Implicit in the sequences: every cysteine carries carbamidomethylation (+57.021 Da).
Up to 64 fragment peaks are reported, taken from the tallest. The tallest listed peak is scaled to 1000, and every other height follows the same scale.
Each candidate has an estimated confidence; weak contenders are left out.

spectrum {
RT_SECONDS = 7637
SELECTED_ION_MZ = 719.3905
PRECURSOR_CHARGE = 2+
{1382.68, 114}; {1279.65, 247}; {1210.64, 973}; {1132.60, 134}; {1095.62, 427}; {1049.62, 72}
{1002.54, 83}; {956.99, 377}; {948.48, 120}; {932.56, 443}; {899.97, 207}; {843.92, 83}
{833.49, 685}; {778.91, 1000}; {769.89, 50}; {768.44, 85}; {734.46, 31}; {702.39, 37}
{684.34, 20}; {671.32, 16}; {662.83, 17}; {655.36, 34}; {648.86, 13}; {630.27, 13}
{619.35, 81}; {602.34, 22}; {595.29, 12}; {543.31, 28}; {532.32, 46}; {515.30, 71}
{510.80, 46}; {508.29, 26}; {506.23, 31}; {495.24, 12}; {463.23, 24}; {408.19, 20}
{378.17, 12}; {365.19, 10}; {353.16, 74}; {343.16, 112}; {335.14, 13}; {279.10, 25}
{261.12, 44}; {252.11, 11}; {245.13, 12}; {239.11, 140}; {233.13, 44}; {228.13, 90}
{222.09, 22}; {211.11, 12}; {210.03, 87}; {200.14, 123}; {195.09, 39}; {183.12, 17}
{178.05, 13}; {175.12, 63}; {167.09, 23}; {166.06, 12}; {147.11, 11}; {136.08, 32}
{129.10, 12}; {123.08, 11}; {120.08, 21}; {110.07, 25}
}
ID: NIDYVLTSPFLR
Confidence: secure
Mods: none | Molecular formula: C67H104N16O19 | Monoisotopic mass: 1436.7664 Da | Matched intensity: 48% | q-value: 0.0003 | Taxon: Chlamydomonas reinhardtii | Residues the ladder does not order: N1-I2, L6-T7, P9-L11
Labelled peaks: 120.08 (imm F), 136.08 (imm Y), 175.12 (y1), 200.14 (a2), 211.11 (b2-NH3), 228.13 (b2), 245.13 (PF internal), 279.10 (DY internal), 343.16 (b3), 378.17 (DYV internal), 506.23 (b4), 515.30 (y4-NH3), 532.32 (y4), 619.35 (y5), 702.39 (y6-H2O), 833.49 (y7), 932.56 (y8), 1095.62 (y9), 1210.64 (y10)

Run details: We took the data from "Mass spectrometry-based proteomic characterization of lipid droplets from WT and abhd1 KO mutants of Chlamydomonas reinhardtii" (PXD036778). Organism: Chlamydomonas reinhardtii. Sample details: material: isolated lipid droplets; treatment: nitrogen starvation; genotype: abhd1-2 knockout. The peptides result from digestion with trypsin. Instrument = Q Exactive HF.